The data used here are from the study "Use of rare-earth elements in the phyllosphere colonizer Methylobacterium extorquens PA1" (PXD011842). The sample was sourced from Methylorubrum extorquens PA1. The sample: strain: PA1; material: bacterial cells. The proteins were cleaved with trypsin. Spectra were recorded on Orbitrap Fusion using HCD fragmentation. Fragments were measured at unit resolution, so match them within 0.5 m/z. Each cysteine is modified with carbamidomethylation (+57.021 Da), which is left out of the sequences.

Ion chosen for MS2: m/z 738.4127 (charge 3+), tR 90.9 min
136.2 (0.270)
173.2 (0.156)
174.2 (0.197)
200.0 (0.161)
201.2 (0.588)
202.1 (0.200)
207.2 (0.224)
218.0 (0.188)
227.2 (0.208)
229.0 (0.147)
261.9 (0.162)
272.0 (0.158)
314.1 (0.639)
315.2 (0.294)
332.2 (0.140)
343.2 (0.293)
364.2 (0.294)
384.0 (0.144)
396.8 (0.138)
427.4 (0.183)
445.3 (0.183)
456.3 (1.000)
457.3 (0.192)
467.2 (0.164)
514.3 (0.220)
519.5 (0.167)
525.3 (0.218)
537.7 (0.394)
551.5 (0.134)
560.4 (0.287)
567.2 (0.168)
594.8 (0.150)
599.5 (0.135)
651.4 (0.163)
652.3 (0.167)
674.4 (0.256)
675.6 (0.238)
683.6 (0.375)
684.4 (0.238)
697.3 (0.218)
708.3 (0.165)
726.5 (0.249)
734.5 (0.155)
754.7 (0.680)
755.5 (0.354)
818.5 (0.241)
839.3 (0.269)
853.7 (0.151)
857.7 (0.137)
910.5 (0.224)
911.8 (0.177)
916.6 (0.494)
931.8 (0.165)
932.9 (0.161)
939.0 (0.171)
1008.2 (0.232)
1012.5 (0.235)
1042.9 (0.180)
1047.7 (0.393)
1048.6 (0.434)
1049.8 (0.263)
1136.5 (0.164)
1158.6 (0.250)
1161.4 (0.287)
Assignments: {"456.3": "y4", "683.6": "y7 +GGI", "754.7": "y8 +A", "853.7": "y9 +V", "427.4": "y9^2", "652.3": "y13^2", "314.1": "b3 +LAE", "726.5": "b8", "839.3": "b9 +L", "910.5": "b10 +A", "537.7": "b11^2 +Y", "551.5": "y5-H2O", "136.2": "imm Y", "457.3": "y4+i", "755.5": "y8+i"}
Sequence: LAEANGVALAYEASVAGGIPVIK (highly likely, 90%)
PTMs: none
Formula: C100H165N25O31
Calculated monoisotopic mass: 2212.2103 Da
Backbone bonds with an ion: 9 of 22
Observed mass: 2212.216 Da